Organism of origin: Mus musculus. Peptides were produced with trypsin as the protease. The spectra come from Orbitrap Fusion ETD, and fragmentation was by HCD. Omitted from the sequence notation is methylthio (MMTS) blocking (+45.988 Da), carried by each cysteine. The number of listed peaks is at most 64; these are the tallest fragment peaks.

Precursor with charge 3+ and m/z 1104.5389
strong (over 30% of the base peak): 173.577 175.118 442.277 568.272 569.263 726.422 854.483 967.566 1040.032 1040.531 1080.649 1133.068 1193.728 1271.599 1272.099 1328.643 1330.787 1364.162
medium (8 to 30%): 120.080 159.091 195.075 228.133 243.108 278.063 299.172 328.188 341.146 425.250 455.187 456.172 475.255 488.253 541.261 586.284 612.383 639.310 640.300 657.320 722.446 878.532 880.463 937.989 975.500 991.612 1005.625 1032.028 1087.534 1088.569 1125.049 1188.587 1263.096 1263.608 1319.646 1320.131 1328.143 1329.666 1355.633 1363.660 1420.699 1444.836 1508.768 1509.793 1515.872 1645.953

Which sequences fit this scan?
ETGANLAICQWGFDDEANHLLLQNGLPAVR
Probability: 99%

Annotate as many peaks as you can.
175.12 (y1+) | 442.28 (y4+) | 612.38 (y6+) | 726.42 (y7+) | 854.48 (y8+) | 967.57 (y9+) | 1080.65 (y10+) | 1193.73 (y11+) | 1330.79 (y12+) | 1444.84 (y13+) | 1515.87 (y14+) | 937.99 (y17++) | 1040.03 (y19++) | 1133.07 (y20++) | 1271.60 (y22++) | 1328.14 (y23++) | 1363.66 (y24++) | 586.28 (b6+) | 657.32 (b7+) | 425.25 (y4-NH3+) | 1188.59 (y21-NH3++) | 1263.10 (y22-NH3++) | 341.15 (b4-H2O+) | 455.19 (b5-H2O+) | 456.17 (b5-NH3+) | 568.27 (b6-H2O+) | 639.31 (b7-H2O+) | 228.13 (int(NL)) | 243.11 (int(QN)) | 278.06 (int(CQ)) | 299.17 (int(ANL)) | 120.08 (imm. F) | 159.09 (imm. W) | 1040.53 (y19++ M+1) | 1263.61 (y22-NH3++ M+1) | 1272.10 (y22++ M+1) | 1328.64 (y23++ M+1) | 1364.16 (y24++ M+1)

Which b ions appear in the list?
b6 and b7.

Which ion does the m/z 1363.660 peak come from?
The peak at m/z 1363.660 is assigned to y24++, which represents the last 24 residues (AICQWGFDDEANHLLLQNGLPAVR), charge 2+.

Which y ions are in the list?
y1, y4, y6, y7, y8, y9, y10, y11, y12, y13, y14, y17, y19, y20, y22, y23 and y24.

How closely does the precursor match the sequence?
The error is +2.6 ppm relative to the theoretical m/z of 1104.5360.